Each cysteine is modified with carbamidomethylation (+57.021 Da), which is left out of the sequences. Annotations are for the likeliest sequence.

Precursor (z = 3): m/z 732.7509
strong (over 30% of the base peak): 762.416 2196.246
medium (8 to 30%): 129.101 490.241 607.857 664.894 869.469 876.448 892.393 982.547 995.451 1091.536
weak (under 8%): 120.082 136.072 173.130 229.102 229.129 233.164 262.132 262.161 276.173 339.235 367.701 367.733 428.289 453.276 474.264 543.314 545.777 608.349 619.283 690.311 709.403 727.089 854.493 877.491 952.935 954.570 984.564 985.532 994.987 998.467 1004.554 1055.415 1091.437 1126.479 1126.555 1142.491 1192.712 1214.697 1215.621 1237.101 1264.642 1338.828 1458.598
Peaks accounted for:
y6	762.416
y7 +N	876.448
y8 +K	1004.554
y10 +PL	1214.697
y10(2+)	607.857
b7	869.469
b8 +L	982.547
b10 +PL	1192.712
b12-NH3(2+)	709.403
precursor-NH3(3+)	727.089
precursor	2196.246
Imm-F	120.082
Best candidate: ELREVIELPLKNPELFTR - 0.90
Formula: C100H166N26O29
Calculated monoisotopic mass: 2195.2314 Da
Explained intensity: 50%
Neutral mass: 2195.231 Da

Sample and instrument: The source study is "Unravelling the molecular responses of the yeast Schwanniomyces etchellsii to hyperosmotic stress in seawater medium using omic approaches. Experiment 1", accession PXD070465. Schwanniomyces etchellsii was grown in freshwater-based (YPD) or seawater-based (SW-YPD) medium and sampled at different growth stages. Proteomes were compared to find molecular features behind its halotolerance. Sample details: organism: Schwanniomyces etchellsii; strain: CECT 11406; material: yeast cells. Digested with trypsin. For these measurements the instrument was TripleTOF 6600+.